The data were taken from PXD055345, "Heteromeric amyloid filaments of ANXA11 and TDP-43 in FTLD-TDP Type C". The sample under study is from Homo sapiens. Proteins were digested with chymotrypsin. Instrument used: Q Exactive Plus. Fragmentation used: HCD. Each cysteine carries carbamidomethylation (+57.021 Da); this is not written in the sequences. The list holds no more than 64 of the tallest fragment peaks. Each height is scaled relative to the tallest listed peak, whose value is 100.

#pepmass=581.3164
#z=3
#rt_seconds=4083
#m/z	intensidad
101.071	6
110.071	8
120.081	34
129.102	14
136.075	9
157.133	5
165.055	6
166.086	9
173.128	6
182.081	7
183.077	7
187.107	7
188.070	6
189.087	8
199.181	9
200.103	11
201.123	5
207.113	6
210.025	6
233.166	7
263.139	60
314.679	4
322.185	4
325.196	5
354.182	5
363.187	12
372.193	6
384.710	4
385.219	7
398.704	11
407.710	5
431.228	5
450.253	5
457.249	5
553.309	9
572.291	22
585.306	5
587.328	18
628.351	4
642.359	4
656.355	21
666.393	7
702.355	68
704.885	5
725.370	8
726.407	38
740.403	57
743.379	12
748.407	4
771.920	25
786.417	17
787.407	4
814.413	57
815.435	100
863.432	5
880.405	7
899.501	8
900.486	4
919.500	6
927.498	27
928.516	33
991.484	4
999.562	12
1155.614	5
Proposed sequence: AQTRQASALIDRPAPF
Conf.: very strong
Molecular formula: C76H124N24O23; Monoisotopic mass: 1740.9271 Da; Bonds covered: 12 of 15; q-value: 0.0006; Species: Homo sapiens; Peptide ends: one end was not made by the enzyme; Residues the ladder does not order: A1-Q2, T3-R4, A6-S7
Peak assignments: 166.086 is y(1) +F, 263.139 is y(2) +P, 431.228 is y(4) +PA, 587.328 is y(5) +R, 702.355 is y(6) +D, 815.435 is y(7) +I, 928.516 is y(8) +L, 999.562 is y(9) +A, 771.920 is y(14)++, 200.103 is b(2) +AQ, 457.249 is b(4) +TR, 585.306 is b(5) +Q, 743.379 is b(7) +AS, 372.193 is b(7)++, 814.413 is b(8) +A, 407.710 is b(8)++, 927.498 is b(9) +L, 1155.614 is b(11) +ID, 704.885 is b(13)++ +RP, 740.403 is b(14)++ +A, 183.077 is b(2)-NH3, 725.370 is b(7)-H2O, 363.187 is b(7)-H2O++, 398.704 is b(8)-H2O++, 786.417 is a(8), 899.501 is a(9), 325.196 is int. RPA, 385.219 is int. IDR, 101.071 is Imm-Q, 120.081 is Imm-F